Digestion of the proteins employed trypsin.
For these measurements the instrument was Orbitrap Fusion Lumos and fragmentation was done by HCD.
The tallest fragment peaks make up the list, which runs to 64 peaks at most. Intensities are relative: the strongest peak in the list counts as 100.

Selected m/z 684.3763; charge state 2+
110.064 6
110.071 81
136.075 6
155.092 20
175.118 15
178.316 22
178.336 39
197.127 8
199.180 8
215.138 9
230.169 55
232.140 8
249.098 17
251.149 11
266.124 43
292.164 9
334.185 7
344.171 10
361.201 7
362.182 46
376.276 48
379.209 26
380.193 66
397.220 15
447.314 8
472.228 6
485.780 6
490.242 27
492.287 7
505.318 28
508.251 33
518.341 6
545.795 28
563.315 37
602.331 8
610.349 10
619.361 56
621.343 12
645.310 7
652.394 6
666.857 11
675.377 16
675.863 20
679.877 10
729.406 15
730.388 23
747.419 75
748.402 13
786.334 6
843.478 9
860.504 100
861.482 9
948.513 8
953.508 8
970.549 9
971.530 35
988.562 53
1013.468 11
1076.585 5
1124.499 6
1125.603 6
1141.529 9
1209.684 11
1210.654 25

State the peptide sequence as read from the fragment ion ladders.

Precursor neutral mass is 1366.738 Da (m/z 684.3763, charge state 2+).

The y series is read from the C-terminus and starts from water plus a proton (19.018):
y1 376.276: +357.258 = K(+229.16)
y2 505.318: +129.042 = E
y3 619.361: +114.043 = N
y4 747.419: +128.058 = Q
y5 860.504: +113.085 = L/I
y6 988.562: +128.058 = Q
MH+ exceeds the last y ion by 379.18, corresponding to a stretch that the mass alone does not identify

Start at 1.007 (a proton) and follow the b series from the N-terminus:
b? 380.193: +379.186 = a stretch that the mass alone does not identify
b? 508.251: +128.058 = Q

Sequence with mass gaps: (379.186 Da)QLQNEK(tmt). I and L are not distinguished.

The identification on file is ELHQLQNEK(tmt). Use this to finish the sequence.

ELH weighs 379.186, for the gap of 379.186.
The whole peptide comes to 1366.741 Da, against 1366.738 measured.

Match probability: 0.99
Ions assigned: 860.504 y5+ | 110.071 imm(H) | 747.419 y4+ | 380.193 b3+ | 619.361 y3+ | 230.169 whole tag | 988.562 y6+ | 376.276 y1+ | 362.182 b3-H2O+ | 266.124 internal HQ | 563.315 y7++ | 971.530 y6-NH3+ | 508.251 b4+ | 505.318 y2+ | 490.242 b4-H2O+ | 379.209 internal LHQ | 730.388 y4-NH3+ | 675.863 parent-NH3++ | 675.377 parent-H2O++ | 729.406 y4-H2O+ | 251.149 internal LH | 970.549 y6-H2O+ | 843.478 y5-NH3+ | 215.138 a2+ | 602.331 y3-NH3+ | 485.780 y6-H2O++